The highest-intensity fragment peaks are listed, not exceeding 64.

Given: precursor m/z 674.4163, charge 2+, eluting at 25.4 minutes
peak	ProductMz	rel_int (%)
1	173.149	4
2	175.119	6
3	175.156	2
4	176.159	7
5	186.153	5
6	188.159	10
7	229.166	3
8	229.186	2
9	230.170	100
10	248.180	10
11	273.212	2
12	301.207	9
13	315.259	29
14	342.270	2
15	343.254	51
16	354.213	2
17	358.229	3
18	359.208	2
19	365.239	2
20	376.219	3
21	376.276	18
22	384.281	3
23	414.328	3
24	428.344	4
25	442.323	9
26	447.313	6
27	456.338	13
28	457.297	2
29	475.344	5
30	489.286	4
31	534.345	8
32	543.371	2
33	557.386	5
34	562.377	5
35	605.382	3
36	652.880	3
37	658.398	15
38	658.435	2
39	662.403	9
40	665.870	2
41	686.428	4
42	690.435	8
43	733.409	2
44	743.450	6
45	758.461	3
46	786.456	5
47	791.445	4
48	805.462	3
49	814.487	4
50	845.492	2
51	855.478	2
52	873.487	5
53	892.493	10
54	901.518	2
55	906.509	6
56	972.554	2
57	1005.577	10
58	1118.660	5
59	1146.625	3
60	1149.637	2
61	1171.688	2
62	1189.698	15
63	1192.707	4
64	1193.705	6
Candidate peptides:
  [TMT6plex]-LVTDQSVK[TMT6plex] - 99%
Mods: a TMT 6/10/11-plex tag on the N-terminus and a TMT 6/10/11-plex tag on K8
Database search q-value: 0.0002
Protein: F-box and leucine-rich repeat protein 17 (Fbxl17, A0ABK0KYW3)
Species: Rattus norvegicus
Peak identities: tag ion 230.170, b1 343.254, a1 315.259, y1 376.276, b4 658.398, y7 1005.577, b2 442.323, y4 690.435, y6 906.509, y3 562.377, y2 475.344, b5 786.456, b6 873.487, y5 805.462, a2 414.328, a5 758.461, b3 543.371, b6-H2O 855.478, b7 972.554, a6 845.492

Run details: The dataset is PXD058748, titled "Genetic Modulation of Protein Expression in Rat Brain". The sample was prepared from Rattus norvegicus. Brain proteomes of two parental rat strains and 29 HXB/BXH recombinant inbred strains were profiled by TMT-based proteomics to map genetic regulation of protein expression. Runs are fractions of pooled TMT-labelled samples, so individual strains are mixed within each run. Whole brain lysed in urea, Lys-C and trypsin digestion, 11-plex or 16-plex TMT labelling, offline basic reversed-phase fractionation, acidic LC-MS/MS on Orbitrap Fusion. Recorded for this sample: material: whole brain. Proteolytic enzyme: trypsin. Acquisition: HCD on Orbitrap Fusion.